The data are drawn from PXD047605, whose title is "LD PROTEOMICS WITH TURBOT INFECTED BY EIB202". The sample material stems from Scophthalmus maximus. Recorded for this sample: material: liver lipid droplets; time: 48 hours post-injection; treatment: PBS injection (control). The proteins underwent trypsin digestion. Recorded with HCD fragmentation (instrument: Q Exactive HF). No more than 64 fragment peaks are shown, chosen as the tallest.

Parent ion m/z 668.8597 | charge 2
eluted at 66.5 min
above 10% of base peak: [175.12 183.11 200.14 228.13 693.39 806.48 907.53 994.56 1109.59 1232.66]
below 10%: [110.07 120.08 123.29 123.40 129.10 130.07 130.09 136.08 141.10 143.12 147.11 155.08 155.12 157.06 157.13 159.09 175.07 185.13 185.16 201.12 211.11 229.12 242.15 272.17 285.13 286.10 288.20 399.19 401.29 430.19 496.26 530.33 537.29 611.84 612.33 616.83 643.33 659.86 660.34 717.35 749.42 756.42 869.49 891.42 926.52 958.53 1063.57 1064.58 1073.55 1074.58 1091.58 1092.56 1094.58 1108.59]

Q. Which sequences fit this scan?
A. NLN(+0.98)STLYELLR (99%)

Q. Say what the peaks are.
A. y1 +R at 175.12 | y2 +L at 288.20 | y3 +L at 401.29 | y4 +E at 530.33 | y5 +Y at 693.39 | y6 +L at 806.48 | y7 +T at 907.53 | y8 +S at 994.56 | y9 +N(+0.98) at 1109.59 | y10++ +L at 611.84 | b2 +NL at 228.13 | b4 +N(+0.98)S at 430.19 | y9-H2O at 1091.58 | y9-NH3 at 1092.56 | b2-NH3 at 211.11 | a2 at 200.14 | internal-LN(+0.98)-CO at 201.12 | internal-LN(+0.98) at 229.12 | immonium Y at 136.08

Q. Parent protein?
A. Delta-1-pyrroline-5-carboxylate synthase (F2P81_020009, A0A6A4S509), residues 184 to 194; it is shared, with other genes numbering 2.

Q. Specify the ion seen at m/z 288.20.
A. Assignment for m/z 288.20: y2, i.e. the last 2 residues (LR), charge 1+.

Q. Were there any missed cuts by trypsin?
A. No missed cleavages.